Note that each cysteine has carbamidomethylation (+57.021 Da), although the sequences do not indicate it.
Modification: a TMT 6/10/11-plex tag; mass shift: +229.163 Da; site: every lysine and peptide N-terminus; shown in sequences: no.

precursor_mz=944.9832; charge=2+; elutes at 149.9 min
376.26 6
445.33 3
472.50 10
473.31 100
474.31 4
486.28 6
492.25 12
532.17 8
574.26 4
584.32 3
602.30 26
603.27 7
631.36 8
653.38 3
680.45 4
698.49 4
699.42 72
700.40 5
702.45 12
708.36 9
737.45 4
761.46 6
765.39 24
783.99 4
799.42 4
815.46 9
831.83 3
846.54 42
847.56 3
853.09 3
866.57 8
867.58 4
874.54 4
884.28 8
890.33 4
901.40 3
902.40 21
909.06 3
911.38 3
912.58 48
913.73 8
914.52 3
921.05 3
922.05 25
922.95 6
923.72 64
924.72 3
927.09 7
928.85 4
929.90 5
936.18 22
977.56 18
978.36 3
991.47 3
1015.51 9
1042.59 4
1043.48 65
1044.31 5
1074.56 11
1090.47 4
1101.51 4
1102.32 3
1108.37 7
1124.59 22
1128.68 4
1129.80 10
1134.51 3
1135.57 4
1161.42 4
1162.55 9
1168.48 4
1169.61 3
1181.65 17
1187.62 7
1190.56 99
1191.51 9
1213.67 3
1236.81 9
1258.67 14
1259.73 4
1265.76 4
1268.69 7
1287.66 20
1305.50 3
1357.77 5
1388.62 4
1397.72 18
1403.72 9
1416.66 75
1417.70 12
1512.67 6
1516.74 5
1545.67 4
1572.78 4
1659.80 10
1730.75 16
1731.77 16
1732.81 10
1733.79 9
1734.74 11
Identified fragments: y1 +K at 376.26, y4 +PEP at 699.42, y5 +F at 846.54, y6 +M at 977.56, y7 +F at 1124.59, y8 +Y at 1287.66, y10 +EE at 1545.67, b4 at 765.39, b5 +F at 912.58, b6 +M at 1043.48, b7 +F at 1190.56, b3-H2O at 584.32, a2 at 445.33, a3 at 574.26, a4 at 737.45, a6 at 1015.51, a7 at 1162.55, a9 at 1388.62, y2 or b2 at 473.31, b3 or y3 at 602.30, y9 or b9 at 1416.66, parent-H2O^2 at 936.18, y4+i at 700.40, y5+i at 847.56, b5+i at 913.73, y6+i at 978.36, b6+i at 1044.31, b7+i at 1191.51
Interpretation: NEEYFMFPEPK 0.99
Modifications: only the fixed ones; Elemental formula: C83[13C]8H131N15[15N]2O24S; Mass error: +1.9 ppm; Cleavages seen: 7 of 10; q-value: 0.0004; Order not shown by the fragments: P8-P10

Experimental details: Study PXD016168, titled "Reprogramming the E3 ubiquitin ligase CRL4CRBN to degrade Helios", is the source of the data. The sample comes from Homo sapiens. Cleaved with trypsin. Spectra from Orbitrap Fusion Lumos, fragmentation method CID. Expect fragment mass errors of up to 0.5 m/z.